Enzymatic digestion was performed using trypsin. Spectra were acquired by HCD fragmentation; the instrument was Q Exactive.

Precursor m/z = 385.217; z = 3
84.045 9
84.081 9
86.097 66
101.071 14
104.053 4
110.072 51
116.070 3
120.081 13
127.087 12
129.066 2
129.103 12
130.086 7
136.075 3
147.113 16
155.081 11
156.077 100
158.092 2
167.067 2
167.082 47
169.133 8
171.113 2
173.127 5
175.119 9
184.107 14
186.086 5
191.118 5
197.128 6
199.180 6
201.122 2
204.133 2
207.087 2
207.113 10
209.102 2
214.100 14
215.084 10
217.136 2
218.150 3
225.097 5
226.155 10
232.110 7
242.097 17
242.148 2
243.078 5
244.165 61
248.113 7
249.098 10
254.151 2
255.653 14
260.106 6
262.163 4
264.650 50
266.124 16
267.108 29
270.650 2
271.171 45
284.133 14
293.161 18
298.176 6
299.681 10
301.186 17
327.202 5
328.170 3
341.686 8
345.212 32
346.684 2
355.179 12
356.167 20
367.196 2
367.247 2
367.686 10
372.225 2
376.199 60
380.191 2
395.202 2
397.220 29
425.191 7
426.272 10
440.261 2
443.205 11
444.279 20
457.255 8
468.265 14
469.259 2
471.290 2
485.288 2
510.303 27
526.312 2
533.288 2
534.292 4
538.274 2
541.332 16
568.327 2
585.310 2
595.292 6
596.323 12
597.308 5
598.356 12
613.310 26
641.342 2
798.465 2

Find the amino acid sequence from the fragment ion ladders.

A precursor at m/z 385.217 with charge 3+ means a neutral mass of 1152.629 Da.

y ladder from the C-terminus, baseline water + proton = 19.018:
y1 147.113: +128.095 = K
y2 244.165: +97.052 = P
y3 345.212: +101.047 = T
y4 444.279: +99.067 = V
y5 541.332: +97.053 = P
y6 598.356: +57.024 = G
y8 798.465: +200.109 = tentatively L/I + S, or T + V, order unknown
Step from the final y ion to the whole peptide (MH+): 355.17 = an open gap

b ladder, read from the N-terminal end, beginning with a proton (1.007):
b? 356.167: +355.160 = an open gap
b? 443.205: +87.038 = S
b? 613.310: +170.105 = tentatively A + V, or G + L/I, order unknown

From b 443.205, y 598.356 and the neutral mass: 113.08 = L/I

These steps get as far as (355.160 Da)SLGPVTPK, leaving the gaps open. I and L are not distinguished.

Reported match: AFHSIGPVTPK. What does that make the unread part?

355.160: AFH, 355.164 by calculation
Calculated mass 1152.629 Da; observed 1152.629 Da.

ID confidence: 0.99
Fragment ions:
imm. L/I 86.097
y2 244.165
imm. H 110.072
y5²⁺ 271.171
y3 345.212
b6 613.310
b3 356.167
y4 444.279
y5 541.332
y1 147.113
y9²⁺ 468.265
imm. F 120.081
y1-H2O 129.103
y6 598.356
b4 443.205
y2-H2O 226.155
y4-H2O 426.272
y6²⁺ 299.681
imm. K-NH3 84.081
y1-NH3 130.086
b4-H2O 425.191
internal-PVT 298.176
b6-H2O 595.292
a2 191.118
y3-H2O 327.202
y5-H2O²⁺ 262.163
y8 798.465
internal-HSIG 395.202
b5-H2O 538.274
b7-H2O²⁺ 346.684
internal-GPV 254.151
a6 585.310
y10-NH3²⁺ 533.288